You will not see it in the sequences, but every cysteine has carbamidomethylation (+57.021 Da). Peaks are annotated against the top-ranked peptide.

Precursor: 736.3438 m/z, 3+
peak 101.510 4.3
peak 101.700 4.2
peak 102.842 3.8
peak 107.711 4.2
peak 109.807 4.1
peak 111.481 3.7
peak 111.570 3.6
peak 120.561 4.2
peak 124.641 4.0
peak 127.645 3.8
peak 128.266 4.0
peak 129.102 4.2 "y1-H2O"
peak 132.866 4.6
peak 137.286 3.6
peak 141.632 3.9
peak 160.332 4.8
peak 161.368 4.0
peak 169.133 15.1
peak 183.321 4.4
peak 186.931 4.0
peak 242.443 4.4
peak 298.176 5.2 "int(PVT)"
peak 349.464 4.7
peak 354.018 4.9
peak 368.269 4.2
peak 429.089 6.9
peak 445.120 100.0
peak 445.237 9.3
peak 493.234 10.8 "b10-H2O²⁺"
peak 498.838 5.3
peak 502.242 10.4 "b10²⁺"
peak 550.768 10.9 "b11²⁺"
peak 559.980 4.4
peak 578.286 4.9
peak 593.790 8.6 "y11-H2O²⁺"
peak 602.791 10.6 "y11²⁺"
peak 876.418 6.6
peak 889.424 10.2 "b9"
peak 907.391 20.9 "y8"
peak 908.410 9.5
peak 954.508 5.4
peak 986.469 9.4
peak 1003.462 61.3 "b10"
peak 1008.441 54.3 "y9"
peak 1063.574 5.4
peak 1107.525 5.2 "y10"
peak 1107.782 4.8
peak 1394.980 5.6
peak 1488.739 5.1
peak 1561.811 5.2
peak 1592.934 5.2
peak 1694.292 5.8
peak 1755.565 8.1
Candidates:
1) ISARGMGESNPVTGNTCDNVK: probable
PTMs: only the fixed ones
Share of listed intensity explained: 40%
Bond coverage: 5 of 20
From protein: Outer membrane protein A (ompA, P0A911)
Neutral mass: 2206.010 Da
Order not shown by the fragments: I1-S9, G14-K21

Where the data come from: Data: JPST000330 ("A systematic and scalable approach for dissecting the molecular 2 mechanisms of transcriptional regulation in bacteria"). The specimen is from Escherichia coli. The study combines massively parallel reporter assays, DNA affinity chromatography with SILAC mass spectrometry, and information-theoretic modelling to dissect bacterial promoters in Escherichia coli. Promoter DNA regions, such as those of dgoR and purT, are used as baits to identify the transcription factors that bind them, with scrambled DNA as a control. Protease used: trypsin. Fragmentation: HCD; instrument: LTQ Orbitrap Elite.